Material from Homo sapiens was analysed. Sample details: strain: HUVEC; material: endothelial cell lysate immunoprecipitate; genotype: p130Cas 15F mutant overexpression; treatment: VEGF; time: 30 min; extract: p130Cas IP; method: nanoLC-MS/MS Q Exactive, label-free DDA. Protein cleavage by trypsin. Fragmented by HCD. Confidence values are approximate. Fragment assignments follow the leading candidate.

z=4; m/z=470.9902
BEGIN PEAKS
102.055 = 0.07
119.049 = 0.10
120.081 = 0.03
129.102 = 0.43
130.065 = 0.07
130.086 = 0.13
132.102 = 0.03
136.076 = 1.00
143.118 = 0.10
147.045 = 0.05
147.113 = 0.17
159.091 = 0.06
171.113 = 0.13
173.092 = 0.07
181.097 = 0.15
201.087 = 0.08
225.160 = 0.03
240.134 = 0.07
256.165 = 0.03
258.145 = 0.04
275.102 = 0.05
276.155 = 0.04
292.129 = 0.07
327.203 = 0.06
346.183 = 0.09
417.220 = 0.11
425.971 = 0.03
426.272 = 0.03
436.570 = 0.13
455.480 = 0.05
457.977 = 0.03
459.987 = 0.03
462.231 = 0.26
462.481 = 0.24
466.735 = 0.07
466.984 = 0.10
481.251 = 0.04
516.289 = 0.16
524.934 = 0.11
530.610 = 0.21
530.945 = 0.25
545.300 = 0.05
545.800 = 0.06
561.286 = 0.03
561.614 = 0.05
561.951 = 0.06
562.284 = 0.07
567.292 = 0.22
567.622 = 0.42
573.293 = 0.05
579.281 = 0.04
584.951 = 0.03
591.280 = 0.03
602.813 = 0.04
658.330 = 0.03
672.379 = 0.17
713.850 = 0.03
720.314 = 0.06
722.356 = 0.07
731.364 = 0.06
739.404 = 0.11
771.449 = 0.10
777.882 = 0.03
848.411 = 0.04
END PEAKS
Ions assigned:
mz,ion
147.113,y1
276.155,y2
462.231,y3
591.280,y4
720.314,y5
848.411,y6
481.251,y7^2
545.300,y8^2
602.813,y9^2
731.364,y11^2
530.610,y12^3
573.293,y13^3
292.129,b2
129.102,y1-H2O
130.086,y1-NH3
258.145,y2-H2O
658.330,y10-NH3^2
722.356,y11-H2O^2
275.102,b2-NH3
466.735,precursor-NH3^4
102.055,imm(E)
136.076,imm(Y)
159.091,imm(W)
466.984,precursor-NH3^4 M+1
530.945,y12^3 M+1
545.800,y8^2 M+1
Interpretation: YQKEQDKLKEEWEK
Certainty: firm, 99%
Precursor error: +0.1 ppm | Explained intensity: 51% | Protein match: LIM and calponin homology domains-containing protein 1 (LIMCH1, Q9UPQ0) | Measured neutral mass: 1879.932 Da | Residues whose order the peaks leave open: E4-Q5